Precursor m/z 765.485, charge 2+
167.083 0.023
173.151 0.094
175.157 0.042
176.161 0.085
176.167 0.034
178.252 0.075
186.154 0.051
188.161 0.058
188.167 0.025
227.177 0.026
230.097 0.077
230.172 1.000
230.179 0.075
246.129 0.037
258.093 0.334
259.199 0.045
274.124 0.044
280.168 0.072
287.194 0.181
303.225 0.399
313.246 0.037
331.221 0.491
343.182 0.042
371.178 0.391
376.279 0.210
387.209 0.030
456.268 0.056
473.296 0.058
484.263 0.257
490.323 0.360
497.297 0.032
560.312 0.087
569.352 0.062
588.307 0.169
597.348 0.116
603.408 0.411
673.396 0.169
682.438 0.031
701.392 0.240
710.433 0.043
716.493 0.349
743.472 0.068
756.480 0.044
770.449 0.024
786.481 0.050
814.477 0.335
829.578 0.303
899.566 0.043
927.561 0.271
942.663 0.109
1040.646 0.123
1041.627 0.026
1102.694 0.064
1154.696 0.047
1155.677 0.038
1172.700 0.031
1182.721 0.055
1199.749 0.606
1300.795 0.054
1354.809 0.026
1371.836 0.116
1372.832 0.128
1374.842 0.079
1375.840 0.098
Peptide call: [+229.1629]-TPC[+57.0215]ILLLNK[+229.1629]
P(correct): 99%
Modified residues: a TMT 6/10/11-plex tag on the N-terminus, carbamidomethylation on C3 and a TMT 6/10/11-plex tag on K9 | Chemical formula: C64[13C]8H126N14[15N]2O17S | Monoisotopic mass: 1528.9417 Da | Matched intensity: 80% | Backbone bonds with an ion: 8 of 8 | Organism: Desulfitobacterium hafniense
Peak labels:
| m/z | ion |
|---|---|
| 230.172 | intact tag |
| 1199.749 | y8 |
| 331.221 | b1 |
| 603.408 | y3 |
| 303.225 | a1 |
| 371.178 | int PC[+57.0215]I |
| 490.323 | y2 |
| 716.493 | y4 |
| 814.477 | b5 |
| 258.093 | int PC[+57.0215] |
| 829.578 | y5 |
| 927.561 | b6 |
| 484.263 | int PC[+57.0215]IL |
| 701.392 | b4 |
| 376.279 | y1 |
| 588.307 | b3 |
| 673.396 | a4 |
| 1040.646 | b7 |
| 597.348 | int PC[+57.0215]ILL |
| 942.663 | y6 |
| 560.312 | a3 |
| 230.097 | int PC[+57.0215]-CO |
| 1102.694 | y7 |
| 473.296 | y2-NH3 |
| 1182.721 | y8-NH3 |
| 786.481 | a5 |
| 1154.696 | b8 |
| 274.124 | int C[+57.0215]I |
| 756.480 | precursor-H2O++ |
| 899.566 | a6 |
| 710.433 | int PC[+57.0215]ILLL |
| 246.129 | int C[+57.0215]I-CO |
| 387.209 | int C[+57.0215]IL |
| 227.177 | int IL |

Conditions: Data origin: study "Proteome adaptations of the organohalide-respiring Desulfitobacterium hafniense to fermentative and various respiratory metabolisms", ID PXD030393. Sample source (organism): Desulfitobacterium hafniense DCB-2. The sample: strain: DCB-2; material: cells; extract: OFF-Gel peptide fraction; fraction: 12. The protease used was trypsin. Acquisition details: instrument Orbitrap Fusion Lumos, fragmentation HCD.